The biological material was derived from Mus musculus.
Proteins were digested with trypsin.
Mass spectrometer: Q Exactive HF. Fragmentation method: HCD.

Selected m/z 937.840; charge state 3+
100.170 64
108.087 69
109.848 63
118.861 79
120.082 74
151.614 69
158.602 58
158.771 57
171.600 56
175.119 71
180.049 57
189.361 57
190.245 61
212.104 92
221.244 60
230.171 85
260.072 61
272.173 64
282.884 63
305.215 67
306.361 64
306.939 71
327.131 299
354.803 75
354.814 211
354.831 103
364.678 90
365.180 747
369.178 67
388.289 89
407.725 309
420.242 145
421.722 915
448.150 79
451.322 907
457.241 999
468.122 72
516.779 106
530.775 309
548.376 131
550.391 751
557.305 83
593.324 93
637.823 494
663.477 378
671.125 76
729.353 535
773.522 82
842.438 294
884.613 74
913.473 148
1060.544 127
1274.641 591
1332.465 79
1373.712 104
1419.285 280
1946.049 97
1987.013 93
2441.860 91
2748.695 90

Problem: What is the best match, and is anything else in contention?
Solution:
1) (tmtpro)-DHGDLAFVDVPNDSSFQIVK(tmtpro)	very high

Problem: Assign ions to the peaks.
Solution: {"451.322": "y1", "550.391": "y2", "663.477": "y3", "420.242": "b1", "557.305": "b2", "729.353": "b4", "365.180": "b4++", "842.438": "b5", "421.722": "b5++", "913.473": "b6", "457.241": "b6++", "1060.544": "b7", "530.775": "b7++", "1274.641": "b9", "637.823": "b9++", "1373.712": "b10", "773.522": "y4-H2O", "212.104": "internal PN", "327.131": "internal PND", "120.082": "F immonium", "305.215": "cleaved tag"}

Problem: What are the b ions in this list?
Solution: b1, b2, b4, b5, b6, b7, b9 and b10.